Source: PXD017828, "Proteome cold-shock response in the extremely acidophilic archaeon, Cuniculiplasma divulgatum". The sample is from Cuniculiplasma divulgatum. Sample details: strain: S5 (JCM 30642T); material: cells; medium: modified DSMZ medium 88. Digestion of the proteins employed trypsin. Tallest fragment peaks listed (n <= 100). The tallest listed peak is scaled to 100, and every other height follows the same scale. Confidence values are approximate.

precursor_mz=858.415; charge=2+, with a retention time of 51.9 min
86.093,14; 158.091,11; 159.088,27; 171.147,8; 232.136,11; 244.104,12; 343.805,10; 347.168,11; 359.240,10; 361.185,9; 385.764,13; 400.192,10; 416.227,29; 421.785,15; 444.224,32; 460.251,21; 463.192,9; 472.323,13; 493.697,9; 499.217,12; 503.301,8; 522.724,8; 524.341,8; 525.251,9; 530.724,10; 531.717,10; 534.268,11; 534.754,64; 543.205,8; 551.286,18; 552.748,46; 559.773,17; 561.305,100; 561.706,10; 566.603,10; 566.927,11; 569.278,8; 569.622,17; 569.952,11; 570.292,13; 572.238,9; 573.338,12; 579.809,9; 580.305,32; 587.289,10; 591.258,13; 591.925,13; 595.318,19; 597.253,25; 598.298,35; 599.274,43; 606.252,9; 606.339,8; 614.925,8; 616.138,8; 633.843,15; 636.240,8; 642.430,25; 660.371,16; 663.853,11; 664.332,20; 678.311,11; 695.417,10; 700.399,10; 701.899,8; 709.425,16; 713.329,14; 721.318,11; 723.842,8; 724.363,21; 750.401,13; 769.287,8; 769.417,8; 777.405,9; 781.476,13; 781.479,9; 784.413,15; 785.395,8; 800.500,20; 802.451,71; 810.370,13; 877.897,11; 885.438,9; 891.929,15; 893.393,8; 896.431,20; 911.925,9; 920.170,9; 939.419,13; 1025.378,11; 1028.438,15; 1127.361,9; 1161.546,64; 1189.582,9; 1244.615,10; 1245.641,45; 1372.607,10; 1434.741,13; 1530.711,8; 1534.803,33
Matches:
1) NREPTPDEISAIMDK: 90%
PTMs: none; Elemental formula: C71H118N20O27S; Explained intensity: 8%; Cleavages seen: 5 of 14; From protein: DNA-directed RNA polymerase subunit Rpo10 (rpo10, A0A1N5VST0); Protein positions: 32-46; Taxon: Cuniculiplasma divulgatum; Order taken from the database: N1-E3, P4-T5, P6-D7, S10-K15
Peak labels: 598.30 b5 | 664.33 y6 | 559.77 y10 2+ | 939.42 b8 | 810.37 b7 | 678.31 b6-NH3 | 400.19 b3 | 777.41 y7